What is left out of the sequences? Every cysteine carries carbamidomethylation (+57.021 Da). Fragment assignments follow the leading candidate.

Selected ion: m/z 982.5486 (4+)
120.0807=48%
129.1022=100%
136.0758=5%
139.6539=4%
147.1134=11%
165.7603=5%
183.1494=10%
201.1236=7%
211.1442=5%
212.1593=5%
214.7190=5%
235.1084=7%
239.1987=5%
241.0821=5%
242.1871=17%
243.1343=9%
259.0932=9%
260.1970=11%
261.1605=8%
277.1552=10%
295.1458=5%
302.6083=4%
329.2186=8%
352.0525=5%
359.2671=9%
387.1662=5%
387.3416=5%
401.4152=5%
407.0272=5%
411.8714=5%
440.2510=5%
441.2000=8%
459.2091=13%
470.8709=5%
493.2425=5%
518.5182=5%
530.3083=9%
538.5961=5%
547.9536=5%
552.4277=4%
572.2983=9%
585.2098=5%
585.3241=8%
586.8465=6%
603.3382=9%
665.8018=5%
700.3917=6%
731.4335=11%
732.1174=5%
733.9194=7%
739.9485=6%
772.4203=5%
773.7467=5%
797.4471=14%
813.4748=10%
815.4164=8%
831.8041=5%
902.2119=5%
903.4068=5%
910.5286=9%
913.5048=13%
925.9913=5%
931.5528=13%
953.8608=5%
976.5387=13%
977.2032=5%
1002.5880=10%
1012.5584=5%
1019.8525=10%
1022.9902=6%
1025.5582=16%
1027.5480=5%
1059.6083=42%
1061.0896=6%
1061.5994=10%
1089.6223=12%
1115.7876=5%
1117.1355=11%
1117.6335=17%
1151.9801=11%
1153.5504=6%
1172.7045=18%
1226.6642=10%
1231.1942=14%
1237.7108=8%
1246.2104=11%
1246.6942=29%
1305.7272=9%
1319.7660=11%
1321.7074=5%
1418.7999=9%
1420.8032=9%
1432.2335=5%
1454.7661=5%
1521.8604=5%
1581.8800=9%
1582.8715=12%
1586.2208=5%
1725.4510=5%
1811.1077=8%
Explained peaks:
147.1134	y1
260.1970	y2
359.2671	y3
603.3382	y5
731.4335	y6
931.5528	y8
1002.5880	y9
1059.6083	y10
530.3083	y10²⁺
1172.7045	y11
586.8465	y11²⁺
1319.7660	y12
733.9194	y13²⁺
1012.5584	y18²⁺
242.1871	b2
329.2186	b3
700.3917	b6
813.4748	b7
976.5387	b8
1089.6223	b9
1117.1355	b19²⁺
1231.1942	b21²⁺
129.1022	y1-H2O
585.3241	y5-H2O
1305.7272	b11-H2O
1418.7999	b12-H2O
459.2091	int(SLEE)
120.0807	F immonium
136.0758	Y immonium
1117.6335	b19²⁺+i
Possible peptides:
1) IKSLEEIYLFSLPIKESEIIDFFLGASLKDEVLK (0.99)
Modifications: none; Calculated mass: 3926.1584 Da; Explained intensity: 49%; Bonds covered: 19 of 33; Protein: Small ribosomal subunit protein uS5 (RPS2, P15880); Position in protein: 75-108; Neutral mass: 3926.165 Da; Order not fixed by the main ion series: I1-K2, L4-E6, F10-E16, S17-I19, I20-D21, S27-L28, D30-E31

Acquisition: The sample comes from Homo sapiens. Recorded for this sample: clinical group: histologically normal; time: fetal; material: ovary; extract: basic reversed-phase peptide fractionation; method: basic reversed-phase fractionation, LTQ Orbitrap Elite; fraction: 03. Proteins were subjected to digestion with trypsin. For these spectra the fragmentation method was HCD.